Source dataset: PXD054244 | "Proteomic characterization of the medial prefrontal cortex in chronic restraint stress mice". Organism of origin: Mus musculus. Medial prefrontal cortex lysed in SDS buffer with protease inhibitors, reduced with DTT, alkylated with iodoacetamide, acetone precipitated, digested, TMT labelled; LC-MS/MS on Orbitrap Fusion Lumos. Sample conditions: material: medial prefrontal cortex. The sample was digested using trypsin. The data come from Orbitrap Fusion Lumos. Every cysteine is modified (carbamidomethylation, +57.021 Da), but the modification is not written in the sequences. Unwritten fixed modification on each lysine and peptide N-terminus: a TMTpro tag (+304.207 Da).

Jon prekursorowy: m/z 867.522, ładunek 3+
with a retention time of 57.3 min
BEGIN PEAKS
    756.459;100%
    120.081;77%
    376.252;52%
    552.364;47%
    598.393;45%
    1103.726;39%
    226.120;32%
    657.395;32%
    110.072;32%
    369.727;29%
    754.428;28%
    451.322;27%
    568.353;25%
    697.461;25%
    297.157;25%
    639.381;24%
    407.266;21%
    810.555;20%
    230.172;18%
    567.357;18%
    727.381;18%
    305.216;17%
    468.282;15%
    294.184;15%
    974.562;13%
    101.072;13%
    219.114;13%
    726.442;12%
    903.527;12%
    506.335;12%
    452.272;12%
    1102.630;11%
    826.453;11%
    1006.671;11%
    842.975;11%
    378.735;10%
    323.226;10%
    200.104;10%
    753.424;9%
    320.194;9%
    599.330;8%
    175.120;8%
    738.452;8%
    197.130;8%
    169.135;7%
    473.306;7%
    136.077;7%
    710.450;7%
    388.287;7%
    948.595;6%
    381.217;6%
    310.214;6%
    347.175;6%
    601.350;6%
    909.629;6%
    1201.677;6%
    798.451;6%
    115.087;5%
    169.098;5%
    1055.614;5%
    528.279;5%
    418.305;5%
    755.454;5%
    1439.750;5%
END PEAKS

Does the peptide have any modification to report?
The answer is no.

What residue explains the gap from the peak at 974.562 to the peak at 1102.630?
Peak-to-peak difference 128.068; matches glutamine (Q), residue mass 128.059.

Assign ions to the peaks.
m/z 101.07: imm. Q
m/z 120.08: imm. F
m/z 169.10: internal AP
m/z 169.14: internal VP-CO
m/z 197.13: internal VP
m/z 200.10: internal AQ
m/z 219.11: internal FA
m/z 226.12: internal PQ
m/z 294.18: internal PPV
m/z 297.16: internal PQA
m/z 305.22: intact tag
m/z 310.21: internal PVL
m/z 347.18: internal FAQ
m/z 376.25: b1+
m/z 381.22: internal PPSV
m/z 407.27: internal PPVL
m/z 451.32: y1+
m/z 473.31: b2+
m/z 506.34: internal PPVLV
m/z 552.36: y7++
m/z 598.39: y2+
m/z 639.38: b4-H2O+
m/z 657.40: b4+
m/z 697.46: y3+
m/z 738.45: b5-H2O+
m/z 756.46: b5+
m/z 810.56: y4+
m/z 903.53: b6+
m/z 909.63: y5+
m/z 974.56: b7+
m/z 1006.67: y6+
m/z 1055.61: y17-H2O++
m/z 1102.63: b8+
m/z 1103.73: y7+
m/z 1201.68: b9+

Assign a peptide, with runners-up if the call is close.
APPSVFAQVPQAPPVLVFK
Confidence: high, 99%
Next best: none close

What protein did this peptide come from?
Aspartate aminotransferase, cytoplasmic (Got1, P05201), residues 2 to 20.

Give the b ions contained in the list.
b1, b2, b4, b5, b6, b7, b8 and b9.